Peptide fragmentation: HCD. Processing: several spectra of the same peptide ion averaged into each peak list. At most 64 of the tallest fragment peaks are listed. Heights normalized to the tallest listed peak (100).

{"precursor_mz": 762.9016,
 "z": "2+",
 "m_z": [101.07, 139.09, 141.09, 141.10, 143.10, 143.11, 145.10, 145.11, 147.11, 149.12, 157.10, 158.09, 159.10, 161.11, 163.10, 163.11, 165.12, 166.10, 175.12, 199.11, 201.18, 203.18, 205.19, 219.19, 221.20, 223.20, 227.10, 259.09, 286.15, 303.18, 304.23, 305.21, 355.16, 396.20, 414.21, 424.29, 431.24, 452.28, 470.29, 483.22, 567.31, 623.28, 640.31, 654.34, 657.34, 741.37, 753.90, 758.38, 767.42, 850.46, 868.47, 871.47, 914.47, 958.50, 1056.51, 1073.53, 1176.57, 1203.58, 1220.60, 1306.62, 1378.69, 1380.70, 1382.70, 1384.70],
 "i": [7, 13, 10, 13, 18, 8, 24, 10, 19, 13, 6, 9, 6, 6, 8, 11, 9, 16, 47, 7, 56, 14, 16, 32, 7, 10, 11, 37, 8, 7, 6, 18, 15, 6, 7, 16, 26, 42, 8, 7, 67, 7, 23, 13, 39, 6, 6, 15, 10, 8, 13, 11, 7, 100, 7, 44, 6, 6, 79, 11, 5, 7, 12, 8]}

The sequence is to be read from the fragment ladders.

The neutral mass calculated from the precursor m/z 762.9016 and charge 2+ is 1523.789 Da.

Series: y; read from: C-terminus; start: water plus a proton (19.018):
y1 175.12: +156.10 = R
y2 303.18: +128.06 = Q
y3 431.24: +128.06 = Q
y5 657.34: +226.10 = a gap that fits E + P (order open)
y6 758.38: +101.04 = T
y7 871.47: +113.09 = L/I
y8 958.50: +87.03 = S
y9 1073.53: +115.03 = perhaps D
Delta mass, final y ion to intact peptide (MH+): 451.27 = F with the terminal +304.21

b series, reading in from the N-terminus, initial value a proton (1.007):
b1 452.28: +451.27 = F with the terminal +304.21
b2 567.31: +115.03 = perhaps D
b3 654.34: +87.03 = S
b4 767.42: +113.08 = L/I
b5 868.47: +101.05 = T

Result: (+304.21)-F{115.03}SLT{226.10}QQR, incomplete where a mass is shown. L stands for leucine or isoleucine, which have the same mass.

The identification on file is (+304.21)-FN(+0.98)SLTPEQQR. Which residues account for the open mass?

N(+0.98) accounts for the 115.03 gap (calc. 115.027).
PE accounts for the 226.10 gap (calc. 226.095).
Total: 1523.789 Da calculated, 1523.789 Da from the precursor.

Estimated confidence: high
Ions assigned:
101.07	imm(Q)
158.09	y1-NH3
175.12	y1
199.11	internal TP
227.10	internal PE
286.15	y2-NH3
303.18	y2
305.21	cleaved tag
355.16	internal PEQ
414.21	y3-NH3
424.29	a1
431.24	y3
452.28	b1
483.22	internal PEQQ
567.31	b2
640.31	y5-NH3
654.34	b3
657.34	y5
753.90	prec-H2O²⁺
758.38	y6
767.42	b4
850.46	b5-H2O
868.47	b5
871.47	y7
958.50	y8
1056.51	y9-NH3
1073.53	y9